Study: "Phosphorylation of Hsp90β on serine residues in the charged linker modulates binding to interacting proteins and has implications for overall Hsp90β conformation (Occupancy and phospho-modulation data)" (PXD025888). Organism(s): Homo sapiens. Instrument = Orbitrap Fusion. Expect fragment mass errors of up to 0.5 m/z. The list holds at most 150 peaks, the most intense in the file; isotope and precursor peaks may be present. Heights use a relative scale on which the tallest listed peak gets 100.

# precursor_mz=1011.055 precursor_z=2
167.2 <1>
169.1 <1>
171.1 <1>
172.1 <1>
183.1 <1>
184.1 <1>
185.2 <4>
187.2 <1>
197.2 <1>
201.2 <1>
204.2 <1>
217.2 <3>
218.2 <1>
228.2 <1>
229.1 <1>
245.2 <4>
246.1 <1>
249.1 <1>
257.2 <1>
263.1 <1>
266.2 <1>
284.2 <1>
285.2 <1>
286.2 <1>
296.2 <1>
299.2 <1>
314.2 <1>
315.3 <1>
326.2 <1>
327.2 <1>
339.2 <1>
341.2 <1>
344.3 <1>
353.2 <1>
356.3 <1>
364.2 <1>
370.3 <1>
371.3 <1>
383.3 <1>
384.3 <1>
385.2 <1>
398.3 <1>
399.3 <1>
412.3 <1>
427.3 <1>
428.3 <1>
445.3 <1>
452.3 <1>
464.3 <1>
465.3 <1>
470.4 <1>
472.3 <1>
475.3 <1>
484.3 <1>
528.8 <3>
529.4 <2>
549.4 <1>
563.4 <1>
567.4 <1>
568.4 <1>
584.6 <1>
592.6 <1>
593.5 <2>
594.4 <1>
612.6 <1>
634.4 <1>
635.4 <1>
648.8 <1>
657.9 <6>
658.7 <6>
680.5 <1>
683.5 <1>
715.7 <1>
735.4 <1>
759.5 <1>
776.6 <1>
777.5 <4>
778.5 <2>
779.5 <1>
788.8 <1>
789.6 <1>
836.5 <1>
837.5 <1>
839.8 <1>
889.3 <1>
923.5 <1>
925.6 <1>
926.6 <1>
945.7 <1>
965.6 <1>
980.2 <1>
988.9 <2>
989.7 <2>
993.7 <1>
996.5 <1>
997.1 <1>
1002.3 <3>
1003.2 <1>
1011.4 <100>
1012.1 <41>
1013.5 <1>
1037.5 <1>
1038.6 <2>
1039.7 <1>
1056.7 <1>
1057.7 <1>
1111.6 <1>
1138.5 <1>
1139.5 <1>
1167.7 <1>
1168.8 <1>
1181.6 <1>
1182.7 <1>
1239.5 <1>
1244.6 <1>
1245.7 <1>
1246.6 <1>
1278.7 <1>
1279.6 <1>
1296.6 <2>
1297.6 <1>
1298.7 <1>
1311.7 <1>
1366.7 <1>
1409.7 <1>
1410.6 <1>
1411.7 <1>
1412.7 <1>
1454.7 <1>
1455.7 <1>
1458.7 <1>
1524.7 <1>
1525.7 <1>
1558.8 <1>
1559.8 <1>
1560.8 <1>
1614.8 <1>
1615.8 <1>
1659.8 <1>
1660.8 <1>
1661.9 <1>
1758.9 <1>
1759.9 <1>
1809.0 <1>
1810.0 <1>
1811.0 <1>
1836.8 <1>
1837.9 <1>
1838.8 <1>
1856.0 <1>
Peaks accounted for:
  185.2 y1 +R[Label:13C(6)15N(4)]
  284.2 y2 +V
  371.3 y3 +S
  470.4 y4 +V
  567.4 y5 +P
  680.5 y6 +L
  777.5 y7 +P
  472.3 y8^2 +R[Label:13C(6)15N(4)]
  1056.7 y9 +L
  528.8 y9^2
  593.5 y10^2 +E
  657.9 y11^2 +E
  715.7 y12^2 +D
  839.8 y14^2 +TF
  889.3 y15^2 +V
  945.7 y16^2 +L
  245.2 b2 +ML
  344.3 b3 +V
  445.3 b4 +T
  836.5 b7 +FDE
  965.6 b8 +E
  1244.6 b10 +LR[Label:13C(6)15N(4)]
  1454.7 b12 +PL
  167.2 y1-H2O
  266.2 y2-H2O
  353.2 y3-H2O
  452.3 y4-H2O
  549.4 y5-H2O
  759.5 y7-H2O
  925.6 y8-H2O
  326.2 b3-H2O
  427.3 b4-H2O
  217.2 a2
  1002.3 precursor-H2O^2
  568.4 y5 isotope
  778.5 y7 isotope
  1057.7 y9 isotope
  1245.7 b10 isotope
  1455.7 b12 isotope
Hits: {"MLVTFDEELR[Label:13C(6)15N(4)]PLPVSVR[Label:13C(6)15N(4)]": 0.99}
Modifications: a heavy SILAC label on R10 and a heavy SILAC label on R17
Chemical formula: C78[13C]12H149N15[15N]8O26S
Calculated monoisotopic mass: 2020.0930 Da
Matched intensity: 19%
Organism: Homo sapiens
Observed mass: 2020.095 Da
Residues the ladder does not order: none